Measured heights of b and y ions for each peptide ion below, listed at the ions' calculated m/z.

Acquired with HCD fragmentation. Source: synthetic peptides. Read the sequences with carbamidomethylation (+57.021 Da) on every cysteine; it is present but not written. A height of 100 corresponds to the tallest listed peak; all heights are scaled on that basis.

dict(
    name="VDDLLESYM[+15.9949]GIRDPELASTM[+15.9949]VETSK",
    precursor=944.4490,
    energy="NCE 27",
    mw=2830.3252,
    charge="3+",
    mz_array=[147.113, 215.103, 234.145, 330.130, 335.193, 443.214, 464.235, 556.298, 563.304, 654.821, 685.340, 704.842, 710.339, 762.356, 790.385, 810.882, 811.387, 846.927, 875.438, 898.419, 931.946, 935.436, 948.956, 967.464, 969.456, 1030.487, 1074.003, 1082.540, 1138.525, 1139.493, 1195.067, 1211.582, 1251.609, 1252.577, 1308.635, 1309.122, 1366.636, 1408.678, 1423.662, 1523.705],
    intensity_array=[3, 10, 6, 73, 9, 35, 6, 19, 3, 12, 6, 2, 3, 2, 39, 3, 9, 5, 25, 20, 4, 7, 17, 4, 22, 23, 69, 12, 100, 51, 53, 3, 8, 8, 11, 10, 6, 3, 2, 5],
    label=["y1", "b2", "y2", "b3", "y3", "b4", "y4", "b5", "y5", "y12^2+", "b6", "b12^2+", "y6", "b13^2+", "y14^2+", "b14^2+", "y7", "y15^2+", "y16^2+", "y8", "b16^2+", "b8", "y17^2+", "b17^2+", "y9", "y18^2+", "y19^2+", "y10", "y20^2+", "b10", "y21^2+", "y11", "y22^2+", "b11", "y12", "y23^2+", "y24^2+", "b12", "y13", "b13"]
)

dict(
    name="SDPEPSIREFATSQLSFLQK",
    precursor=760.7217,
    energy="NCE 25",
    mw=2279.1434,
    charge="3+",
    mz_array=[147.113, 203.066, 275.171, 300.119, 388.255, 429.162, 432.253, 535.324, 615.293, 622.356, 665.817, 735.440, 773.363, 777.917, 829.905, 863.499, 877.975, 926.502, 950.531, 991.023, 1039.549, 1051.578, 1122.615, 1229.580, 1330.627],
    intensity_array=[2, 8, 1, 3, 1, 8, 1, 2, 1, 8, 2, 5, 1, 2, 1, 4, 2, 100, 3, 8, 32, 2, 1, 2, 1],
    label=["y1", "b2", "y2", "b3", "y3", "b4", "y7^2+", "y4", "b11^2+", "y5", "b12^2+", "y6", "b14^2+", "y13^2+", "b15^2+", "y7", "y15^2+", "y16^2+", "y8", "y17^2+", "y18^2+", "y9", "y10", "b11", "b12"]
)

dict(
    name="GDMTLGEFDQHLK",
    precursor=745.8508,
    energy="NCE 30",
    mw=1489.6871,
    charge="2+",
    mz_array=[147.113, 173.056, 260.197, 304.096, 394.208, 397.256, 405.144, 458.730, 487.241, 518.228, 525.314, 543.783, 575.249, 594.306, 640.341, 659.827, 704.292, 717.340, 787.410, 851.360, 916.452, 973.474, 1086.558, 1187.605, 1231.505, 1318.646, 1344.589],
    intensity_array=[5, 2, 6, 12, 1, 14, 24, 1, 6, 4, 11, 7, 1, 7, 9, 4, 1, 2, 21, 1, 14, 100, 34, 13, 2, 1, 2],
    label=["y1", "b2", "y2", "b3", "y6^2+", "y3", "b4", "y7^2+", "y8^2+", "b5", "y4", "y9^2+", "b6", "y10^2+", "y5", "y11^2+", "b7", "y12^2+", "y6", "b8", "y7", "y8", "y9", "y10", "b11", "y11", "b12"]
)

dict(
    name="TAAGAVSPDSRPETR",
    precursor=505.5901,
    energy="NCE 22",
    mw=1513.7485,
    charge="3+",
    mz_array=[173.092, 175.119, 244.129, 276.167, 301.151, 372.188, 373.201, 471.256, 479.241, 502.262, 522.757, 558.288, 572.291, 607.810, 636.321, 671.839, 707.358, 745.395, 770.368],
    intensity_array=[23, 1, 6, 2, 2, 3, 6, 2, 3, 1, 18, 1, 27, 11, 48, 100, 4, 1, 1],
    label=["b2", "y1", "b3", "y2", "b4", "b5", "y6^2+", "b6", "y8^2+", "y4", "y9^2+", "b7", "y10^2+", "y11^2+", "y12^2+", "y13^2+", "y14^2+", "y6", "b9"]
)

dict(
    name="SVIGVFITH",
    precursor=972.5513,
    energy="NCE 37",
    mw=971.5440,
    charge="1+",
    mz_array=[156.077, 187.108, 257.124, 300.192, 357.213, 370.208, 456.282, 517.277, 603.350],
    intensity_array=[100, 32, 80, 13, 66, 17, 16, 14, 4],
    label=["y1", "b2", "y2", "b3", "b4", "y3", "b5", "y4", "b6"]
)

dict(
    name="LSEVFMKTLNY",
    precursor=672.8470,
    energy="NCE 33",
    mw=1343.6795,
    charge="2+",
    mz_array=[182.081, 201.123, 296.124, 330.166, 409.208, 429.234, 458.733, 468.747, 508.268, 510.256, 525.289, 638.351, 707.343, 769.391, 835.438, 916.460, 936.486, 1015.528, 1049.570, 1144.571, 1163.613, 1231.603],
    intensity_array=[54, 100, 47, 94, 4, 26, 2, 1, 28, 6, 1, 61, 7, 53, 9, 79, 21, 21, 7, 9, 5, 12],
    label=["y1", "b2", "y2", "b3", "y3", "b4", "y7^2+", "b8^2+", "y8^2+", "y4", "b9^2+", "y5", "b6", "y6", "b7", "y7", "b8", "y8", "b9", "y9", "b10", "y10"]
)